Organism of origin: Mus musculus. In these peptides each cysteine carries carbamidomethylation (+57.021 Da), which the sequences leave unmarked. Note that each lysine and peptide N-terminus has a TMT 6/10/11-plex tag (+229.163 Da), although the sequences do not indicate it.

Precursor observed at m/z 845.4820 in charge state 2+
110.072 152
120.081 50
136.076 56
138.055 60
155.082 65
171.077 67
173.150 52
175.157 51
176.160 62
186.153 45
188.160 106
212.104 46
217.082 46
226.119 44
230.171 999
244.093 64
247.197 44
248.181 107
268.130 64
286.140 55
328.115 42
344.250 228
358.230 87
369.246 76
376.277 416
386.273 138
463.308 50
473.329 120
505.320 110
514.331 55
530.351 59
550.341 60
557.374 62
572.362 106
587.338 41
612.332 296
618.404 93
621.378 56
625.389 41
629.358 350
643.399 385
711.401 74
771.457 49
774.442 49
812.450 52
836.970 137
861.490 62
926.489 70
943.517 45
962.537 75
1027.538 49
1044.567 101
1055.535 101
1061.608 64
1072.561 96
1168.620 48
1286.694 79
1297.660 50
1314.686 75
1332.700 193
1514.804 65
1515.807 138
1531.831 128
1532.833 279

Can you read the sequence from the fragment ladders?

Since the precursor at m/z 845.4820 has charge 2+, its neutral mass is 1688.949 Da.

y ions: C-terminus first, starting mass water plus a proton (19.018):
y1 376.277: +357.259 = K(+229.16)
y2 505.320: +129.043 = E
y3 618.404: +113.084 = L/I
y5 861.490: +243.086 = a gap that fits D + Q, or E + N, or G + W (order open)
y6 962.537: +101.047 = T
y7 1061.608: +99.071 = V
Intact peptide (MH+) less the final y ion: 628.35 = unidentified residues

The b ladder begins at 1.007 (a proton) and is read from the N-terminus:
b1 386.273: +385.266 = R with the terminal +229.16
b2 514.331: +128.058 = Q
b3 629.358: +115.027 = tentatively D
b 943.517: +314.159 = unidentified residues
b 1072.561: +129.044 = tentatively E
b 1314.686: +242.125 = a gap that fits E + L/I (order open)
Between the last b ion and the whole peptide (MH+ - H2O): 357.26 = K(+229.16)

Across the two ladders, b 943.517 to the complement of y 861.490: 114.04 = N

These singly charged ions give only part of the sequence: RQ[115.027 Da]VTN[129.044 Da]LEK. L stands for leucine or isoleucine, which have the same mass.

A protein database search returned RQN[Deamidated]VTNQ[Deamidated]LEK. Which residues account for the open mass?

The gap of 115.027 is N[Deamidated], calculated 115.027.
The gap of 129.044 is Q[Deamidated], calculated 129.043.
Calculated mass 1688.946 Da; observed 1688.949 Da.

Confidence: 90%
Not ruled out: RQ[Deamidated]NVTNQ[Deamidated]LEK (5%)
Marked peaks for the leading candidate: 230.17 = intact tag, 376.28 = y1, 386.27 = b1, 505.32 = y2, 514.33 = b2, 612.33 = b3-NH3, 618.40 = y3, 629.36 = b3, 711.40 = b4-NH3, 812.45 = b5-NH3, 836.97 = p-NH3²⁺, 861.49 = y5, 926.49 = b6-NH3, 943.52 = b6, 962.54 = y6, 1044.57 = a7, 1055.54 = b7-NH3, 1061.61 = y7, 1072.56 = b7, 1168.62 = b8-NH3, 1286.69 = y9-H2O, 1297.66 = b9-NH3, 1314.69 = b9